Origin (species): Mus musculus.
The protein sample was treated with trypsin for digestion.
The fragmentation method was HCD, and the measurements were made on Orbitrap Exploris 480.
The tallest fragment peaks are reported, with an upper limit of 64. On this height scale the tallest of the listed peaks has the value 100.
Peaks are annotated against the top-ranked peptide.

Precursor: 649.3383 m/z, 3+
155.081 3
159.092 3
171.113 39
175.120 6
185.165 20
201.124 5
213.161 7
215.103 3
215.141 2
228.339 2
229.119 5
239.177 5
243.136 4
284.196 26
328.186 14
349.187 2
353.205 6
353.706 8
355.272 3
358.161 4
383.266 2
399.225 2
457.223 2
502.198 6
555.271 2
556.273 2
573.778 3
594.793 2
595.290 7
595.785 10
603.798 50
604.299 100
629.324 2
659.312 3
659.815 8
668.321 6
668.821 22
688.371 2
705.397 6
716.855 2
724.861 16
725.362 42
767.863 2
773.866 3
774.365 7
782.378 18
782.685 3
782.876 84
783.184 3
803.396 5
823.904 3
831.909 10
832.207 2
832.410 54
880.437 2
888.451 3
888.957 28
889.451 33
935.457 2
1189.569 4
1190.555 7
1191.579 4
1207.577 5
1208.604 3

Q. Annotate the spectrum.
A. 175.120 y1 +R | 349.187 y3 +SS | 705.397 y6 +SIR | 353.205 y6^2 | 555.271 y10^2 | 603.798 y11^2 +P | 668.321 y12^2 +E | 724.861 y13^2 +L | 782.378 y14^2 +D | 831.909 y15^2 +V | 888.451 y16^2 +L | 171.113 b2 +AV | 284.196 b3 +L | 383.266 b4 +V | 688.371 y6-NH3 | 803.396 y7-NH3 | 1189.569 y11-NH3 | 594.793 y11-H2O^2 | 595.290 y11-NH3^2 | 659.312 y12-H2O^2 | 773.866 y14-NH3^2 | 355.272 a4 | 328.186 int LVD | 358.161 int DLE | 502.198 int PGTMD

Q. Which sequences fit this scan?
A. AVLVDLEPGTMDSIRSSR
How sure: confident, 99%
Also possible: n/a

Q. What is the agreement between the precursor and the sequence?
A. Theory gives m/z 649.3386; the error is then -0.4 ppm.

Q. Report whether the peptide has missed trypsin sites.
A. 1, on the C-terminal side of R15.

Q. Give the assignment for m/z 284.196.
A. The ion at m/z 284.196 is b3, corresponding to the first 3 residues (AVL), charge 1+.

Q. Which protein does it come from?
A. Tubulin beta-1 chain (Tubb1, A2AQ07), residues 63 to 80.